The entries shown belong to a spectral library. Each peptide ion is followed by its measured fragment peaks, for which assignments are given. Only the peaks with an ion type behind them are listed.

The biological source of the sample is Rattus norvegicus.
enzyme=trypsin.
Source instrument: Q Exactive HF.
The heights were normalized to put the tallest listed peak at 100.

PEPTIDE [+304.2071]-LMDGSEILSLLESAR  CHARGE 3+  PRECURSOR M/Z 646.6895
173.128	5	internal LS-CO
175.119	11	y1
201.123	7	internal LS
305.215	22	tag ion
333.188	13	y3
390.304	6	a1
418.299	32	b1
462.231	20	y4
549.340	24	b2
575.315	25	y5
664.366	17	b3
688.399	22	y6
721.388	22	b4
757.418	5	y7-H2O
775.431	82	y7
790.409	22	b5-H2O
808.420	20	b5
870.505	6	y8-H2O
888.515	53	y8
909.468	12	a6
919.451	23	b6-H2O
937.462	100	b6
1001.599	10	y9
1050.546	23	b7
1232.654	7	b9-H2O
Conf.: very high

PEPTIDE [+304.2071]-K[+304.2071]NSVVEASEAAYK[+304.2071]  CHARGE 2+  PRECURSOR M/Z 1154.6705
305.214	27	tag ion
451.320	100	y1
614.383	84	y2
685.420	58	y3
737.516	69	b1
756.457	55	y4
851.558	36	b2
885.499	21	y5
938.590	33	b3
972.532	41	y6
1009.664	28	a4
1037.659	74	b4
1043.569	52	y7
1136.729	71	b5
1172.611	51	y8
1265.771	87	b6
1271.679	44	y9
1336.808	54	b7
1370.749	14	y10
1423.840	24	b8
1457.781	23	y11
1552.883	78	b9
1571.822	36	y12
1623.919	98	b10
1694.956	100	b11
1858.019	42	b12
Conf.: very high

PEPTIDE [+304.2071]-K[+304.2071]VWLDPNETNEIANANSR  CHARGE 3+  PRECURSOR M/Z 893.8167
175.119	3	y1
305.215	4	tag ion
447.231	2	y4
561.275	4	y5
632.311	10	y6
737.517	8	b1
745.396	9	y7
808.590	3	a2
836.585	10	b2
874.438	5	y8
988.481	10	y9
994.670	5	a3
1022.665	13	b3
1089.531	13	y10
1107.753	3	a4
1135.749	11	b4
1218.572	6	y11
1250.776	76	b5
1315.587	2	y12-NH3
1332.614	5	y12
1411.656	2	y13-H2O
1412.645	12	y13-NH3
1429.667	100	y13
1461.870	5	b7
1527.672	2	y14-NH3
1544.695	10	y14
1590.915	5	b8
1657.777	5	y15
1691.961	2	b9
1843.859	6	y16
1935.049	7	b11
1942.927	3	y17
2679.436	32	p
Conf.: very high

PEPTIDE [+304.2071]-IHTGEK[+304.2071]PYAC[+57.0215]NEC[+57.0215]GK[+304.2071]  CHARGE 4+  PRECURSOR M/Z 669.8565
110.071	78	H immonium
136.076	9	Y immonium
233.128	15	internal PY-CO
239.114	5	internal HT
261.123	8	internal PY
275.081	5	internal C[+57.0215]N
305.214	63	tag ion
328.706	12	b3++
332.161	9	internal PYA
390.304	12	a1
404.123	7	internal C[+57.0215]NE
418.298	52	b1
451.320	36	y1
508.341	70	y2
555.357	41	b2
619.374	9	internal GEK[+304.2071]
638.394	5	b3-H2O
656.406	6	b3
677.414	7	b7-H2O++
695.416	10	b4-H2O
713.427	11	b4
720.425	11	internal TGEK[+304.2071]
779.405	9	y4-H2O
797.415	9	y4
814.472	15	a5
824.458	10	b5-H2O
842.469	43	b5
911.459	6	y5
1246.779	13	a6
1256.759	18	b6-H2O
1274.771	100	b6
1371.826	12	b7
1506.891	17	a8
1534.884	19	b8
1605.927	10	b9
Conf.: very high

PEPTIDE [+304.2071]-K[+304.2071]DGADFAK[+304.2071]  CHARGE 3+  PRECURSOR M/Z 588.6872
305.215	11	tag ion
451.320	20	y1
522.357	14	y2
669.426	34	y3
737.517	3	b1
784.452	12	y4
852.543	30	b2
912.511	32	y6
952.607	5	a4
980.601	5	b4
1027.538	16	y7
1095.629	52	b5
1242.698	14	b6
1313.736	14	b7
1764.047	100	p
Conf.: very high

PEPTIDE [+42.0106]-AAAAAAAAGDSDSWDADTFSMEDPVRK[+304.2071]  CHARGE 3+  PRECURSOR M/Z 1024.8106
115.086	2	internal AA-CO
143.081	5	internal AA
157.097	2	a2
159.091	3	W immonium
185.092	24	b2
214.118	8	internal AAA
228.134	5	a3
256.129	62	b3
285.155	5	internal AAAA
305.214	3	tag ion
327.166	95	b4
398.203	100	b5
451.319	7	y1
469.240	76	b6
540.277	33	b7
607.420	4	y2
611.314	4	b8
786.515	7	y4-NH3
803.541	90	y4
901.542	2	y5-NH3
918.568	11	y5
1047.611	6	y6
1178.651	8	y7
1265.684	18	y8
1412.752	11	y9
1513.799	38	y10
1628.826	14	y11
1699.863	41	y12
1796.873	2	y13-H2O
1814.889	23	y13
2000.969	16	y14
2069.990	3	y15-H2O
2088.001	30	y15
2186.015	2	y16-NH3
2203.028	9	y16
2272.048	3	y17-H2O
2290.059	23	y17
2387.075	2	y18-H2O
2405.086	11	y18
2444.097	7	y19-H2O
2462.108	38	y19
2515.133	5	y20-H2O
2533.146	23	y20
2586.173	3	y21-H2O
2604.183	13	y21
2675.220	6	y22
2746.256	2	y23
Conf.: very high